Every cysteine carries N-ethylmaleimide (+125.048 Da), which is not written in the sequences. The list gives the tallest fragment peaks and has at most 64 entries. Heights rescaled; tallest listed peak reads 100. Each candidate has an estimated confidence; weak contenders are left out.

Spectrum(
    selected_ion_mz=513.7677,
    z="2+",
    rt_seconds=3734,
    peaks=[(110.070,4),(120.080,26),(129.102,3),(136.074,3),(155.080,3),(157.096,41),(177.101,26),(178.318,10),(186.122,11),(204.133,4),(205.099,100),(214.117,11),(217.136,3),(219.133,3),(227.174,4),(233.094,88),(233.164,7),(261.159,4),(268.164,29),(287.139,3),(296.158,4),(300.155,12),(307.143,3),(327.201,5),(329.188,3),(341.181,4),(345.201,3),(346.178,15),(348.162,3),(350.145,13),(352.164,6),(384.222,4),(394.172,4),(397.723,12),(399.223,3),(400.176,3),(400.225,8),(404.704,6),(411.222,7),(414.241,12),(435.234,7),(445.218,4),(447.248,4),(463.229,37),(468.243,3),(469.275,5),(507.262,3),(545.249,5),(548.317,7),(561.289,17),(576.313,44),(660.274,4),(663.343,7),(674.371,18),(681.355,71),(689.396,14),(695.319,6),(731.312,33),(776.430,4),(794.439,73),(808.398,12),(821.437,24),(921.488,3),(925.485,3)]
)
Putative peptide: TMLPDHILS
ID confidence: firm
Molecular formula: C45H75N11O14S
Theoretical neutral mass: 1025.5216 Da
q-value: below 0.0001
Neutral mass: 1025.521 Da
Order taken from the database: P4-D5
Peak identities:
| m/z | ion |
|---|---|
| 219.133 | y2 +LS |
| 469.275 | y4 +HI |
| 681.355 | y6 +PD |
| 341.181 | y6(2+) |
| 794.439 | y7 +L |
| 397.723 | y7(2+) |
| 925.485 | y8 +M |
| 233.094 | b2 +TM |
| 346.178 | b3 +L |
| 695.319 | b6 +PDH |
| 348.162 | b6(2+) |
| 808.398 | b7 +I |
| 404.704 | b7(2+) |
| 921.488 | b8 +L |
| 663.343 | y6-18 |
| 776.430 | y7-18 |
| 205.099 | a2 |
| 227.174 | int(IL) |
| 350.145 | int(PDH) |
| 463.229 | int(LPDH) |
| 576.313 | int(PDHIL) |
| 110.070 | Imm-H |

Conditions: The study covers Yarrowia lipolytica and Rhodotorula toruloides. Recorded for this sample: strain: IFO0880; material: cells; method: label-free data-dependent acquisition, Orbitrap Fusion Lumos. The protein sample was treated with trypsin for digestion. Note that fragmentation was by HCD.